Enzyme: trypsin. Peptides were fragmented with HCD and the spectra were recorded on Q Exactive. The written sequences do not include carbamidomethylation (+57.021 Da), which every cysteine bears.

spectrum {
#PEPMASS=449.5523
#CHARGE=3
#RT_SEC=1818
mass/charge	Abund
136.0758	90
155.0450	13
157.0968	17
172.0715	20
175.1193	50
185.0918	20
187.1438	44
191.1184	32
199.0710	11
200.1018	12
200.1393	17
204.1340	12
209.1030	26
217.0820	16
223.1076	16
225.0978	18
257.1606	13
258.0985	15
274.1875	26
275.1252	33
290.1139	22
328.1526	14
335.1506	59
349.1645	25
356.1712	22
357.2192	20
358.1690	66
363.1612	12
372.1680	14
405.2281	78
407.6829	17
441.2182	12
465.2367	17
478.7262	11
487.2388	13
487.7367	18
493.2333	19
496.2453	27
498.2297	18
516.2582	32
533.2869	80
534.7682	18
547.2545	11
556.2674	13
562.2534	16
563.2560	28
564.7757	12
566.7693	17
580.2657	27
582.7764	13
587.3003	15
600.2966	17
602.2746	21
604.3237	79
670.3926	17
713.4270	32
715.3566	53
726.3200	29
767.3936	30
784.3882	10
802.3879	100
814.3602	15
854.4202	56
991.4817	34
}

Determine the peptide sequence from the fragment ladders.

With a charge of 3+, the precursor at m/z 449.5523 amounts to 1345.635 Da as a neutral molecule.

y series, read from the C-terminus, starting from water plus a proton (19.018):
y1 175.1193: +156.1015 = R
y2 274.1875: +99.0682 = V
y3 405.2281: +131.0406 = M
y4 533.2869: +128.0588 = Q
y5 604.3237: +71.0368 = A
y6 767.3936: +163.0699 = Y
y7 854.4202: +87.0266 = S
y8 991.4817: +137.0615 = H
The gap from the last y ion to the whole peptide (MH+) is 355.16, which corresponds to a gap, left open

Starting from a proton (1.007), the b series reads from the N-terminus:
b? 356.1712: +355.1639 = a gap, left open
b? 493.2333: +137.0621 = H
b? 580.2657: +87.0324 = S
b? 814.3602: +234.0945 = a gap, perhaps A + Y, or F + S, or H + P

Putting the steps together: <355.1639>HSYAQMVR. This is not a full sequence.

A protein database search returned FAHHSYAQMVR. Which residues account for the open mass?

355.1639: FAH, 355.164 by calculation
Peptide mass: 1345.635 Da (calculated).

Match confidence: near certain
Fragment matches: 136.08 -> imm(Y), 175.12 -> y1, 191.12 -> a2, 200.10 -> internal-AQ, 209.10 -> internal-AH, 225.10 -> internal-HS, 257.16 -> y2-17, 274.19 -> y2, 275.13 -> internal-HH, 356.17 -> b3, 363.16 -> b6-18^2, 372.17 -> b6^2, 405.23 -> y3, 407.68 -> b7^2, 465.24 -> a4, 487.24 -> y8-18^2, 487.74 -> y8-17^2, 493.23 -> b4, 496.25 -> y8^2, 516.26 -> y4-17, 533.29 -> y4, 556.27 -> y9-17^2, 562.25 -> b5-18, 564.78 -> y9^2, 580.27 -> b5, 587.30 -> y5-17, 600.30 -> y10^2, 604.32 -> y5, 767.39 -> y6, 814.36 -> b7, 854.42 -> y7, 991.48 -> y8